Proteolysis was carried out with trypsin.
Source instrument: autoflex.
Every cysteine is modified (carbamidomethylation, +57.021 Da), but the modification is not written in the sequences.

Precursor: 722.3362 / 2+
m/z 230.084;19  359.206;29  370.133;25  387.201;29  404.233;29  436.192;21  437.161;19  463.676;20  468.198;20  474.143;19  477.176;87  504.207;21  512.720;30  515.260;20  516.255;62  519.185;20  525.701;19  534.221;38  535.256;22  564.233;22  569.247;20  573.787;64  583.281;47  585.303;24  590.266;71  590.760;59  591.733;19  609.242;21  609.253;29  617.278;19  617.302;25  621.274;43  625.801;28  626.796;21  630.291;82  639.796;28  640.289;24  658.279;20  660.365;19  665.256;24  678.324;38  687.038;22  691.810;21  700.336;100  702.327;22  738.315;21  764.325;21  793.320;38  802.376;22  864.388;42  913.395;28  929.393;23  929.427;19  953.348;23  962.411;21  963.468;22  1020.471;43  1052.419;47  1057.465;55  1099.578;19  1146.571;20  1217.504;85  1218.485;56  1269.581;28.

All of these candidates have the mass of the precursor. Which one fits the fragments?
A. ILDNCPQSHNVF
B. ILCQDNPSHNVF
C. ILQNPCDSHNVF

The answer is B, ILCQDNPSHNVF. How many b and y ions does each candidate match? 5 for A, 11 for B and 5 for C.

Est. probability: 99%
Labelled peaks:
  516.26 y4+
  700.34 y6+
  929.43 y8+
  1057.47 y9+
  1217.50 y10+
  609.25 y10++
  387.20 b3+
  515.26 b4+
  630.29 b5+
  590.27 b10++
  639.80 b11++
  359.21 a3+
  436.19 internal NPSH